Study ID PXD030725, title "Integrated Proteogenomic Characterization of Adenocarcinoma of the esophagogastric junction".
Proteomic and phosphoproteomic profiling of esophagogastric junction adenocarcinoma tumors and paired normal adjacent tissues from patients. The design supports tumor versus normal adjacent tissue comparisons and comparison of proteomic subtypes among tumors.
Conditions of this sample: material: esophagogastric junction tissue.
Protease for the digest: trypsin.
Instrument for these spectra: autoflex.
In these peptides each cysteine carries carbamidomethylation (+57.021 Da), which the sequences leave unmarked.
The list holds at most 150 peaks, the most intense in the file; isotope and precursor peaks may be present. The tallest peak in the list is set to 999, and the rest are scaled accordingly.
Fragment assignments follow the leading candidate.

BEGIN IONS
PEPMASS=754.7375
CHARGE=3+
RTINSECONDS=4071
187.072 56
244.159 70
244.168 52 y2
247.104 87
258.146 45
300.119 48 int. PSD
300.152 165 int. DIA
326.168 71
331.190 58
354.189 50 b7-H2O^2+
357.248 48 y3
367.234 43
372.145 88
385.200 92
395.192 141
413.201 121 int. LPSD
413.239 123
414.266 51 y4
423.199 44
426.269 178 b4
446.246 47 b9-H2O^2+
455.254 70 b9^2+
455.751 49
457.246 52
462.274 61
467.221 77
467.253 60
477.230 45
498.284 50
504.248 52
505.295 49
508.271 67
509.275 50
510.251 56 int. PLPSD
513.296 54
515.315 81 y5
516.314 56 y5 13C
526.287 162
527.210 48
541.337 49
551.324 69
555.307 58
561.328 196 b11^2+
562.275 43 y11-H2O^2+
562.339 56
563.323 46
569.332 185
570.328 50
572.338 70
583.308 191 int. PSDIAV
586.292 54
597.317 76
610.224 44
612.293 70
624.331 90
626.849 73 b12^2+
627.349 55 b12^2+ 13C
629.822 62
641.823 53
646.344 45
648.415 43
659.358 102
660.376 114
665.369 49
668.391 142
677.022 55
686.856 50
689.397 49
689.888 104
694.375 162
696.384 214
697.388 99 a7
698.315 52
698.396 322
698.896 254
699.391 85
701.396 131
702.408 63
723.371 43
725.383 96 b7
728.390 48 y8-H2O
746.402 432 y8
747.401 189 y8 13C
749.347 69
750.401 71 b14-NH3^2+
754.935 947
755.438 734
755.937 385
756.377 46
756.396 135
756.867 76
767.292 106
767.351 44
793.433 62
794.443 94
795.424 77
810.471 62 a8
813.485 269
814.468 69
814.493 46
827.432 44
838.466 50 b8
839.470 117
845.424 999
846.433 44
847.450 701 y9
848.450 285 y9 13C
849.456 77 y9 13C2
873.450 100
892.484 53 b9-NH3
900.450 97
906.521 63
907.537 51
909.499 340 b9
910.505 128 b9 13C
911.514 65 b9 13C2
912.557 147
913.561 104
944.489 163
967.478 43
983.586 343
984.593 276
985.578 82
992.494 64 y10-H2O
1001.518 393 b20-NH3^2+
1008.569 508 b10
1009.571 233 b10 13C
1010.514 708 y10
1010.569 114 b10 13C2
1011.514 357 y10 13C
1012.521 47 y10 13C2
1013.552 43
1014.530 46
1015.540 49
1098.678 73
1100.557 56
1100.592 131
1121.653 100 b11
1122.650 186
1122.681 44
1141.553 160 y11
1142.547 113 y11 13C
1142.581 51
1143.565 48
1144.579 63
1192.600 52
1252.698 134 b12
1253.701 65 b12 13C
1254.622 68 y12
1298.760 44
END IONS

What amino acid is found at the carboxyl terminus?
The residue is lysine (K).

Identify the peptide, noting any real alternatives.
SKPLPSDIAVIMYTSGSTGLPK [secure, 99%]

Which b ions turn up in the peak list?
b4, b7, b8, b9, b10, b11 and b12.

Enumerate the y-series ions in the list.
y2, y3, y4, y5, y8, y9, y10, y11 and y12.

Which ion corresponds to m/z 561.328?
The ion b11^2+ gives the peak at m/z 561.328; it corresponds to the first 11 residues (SKPLPSDIAVI), charge 2+.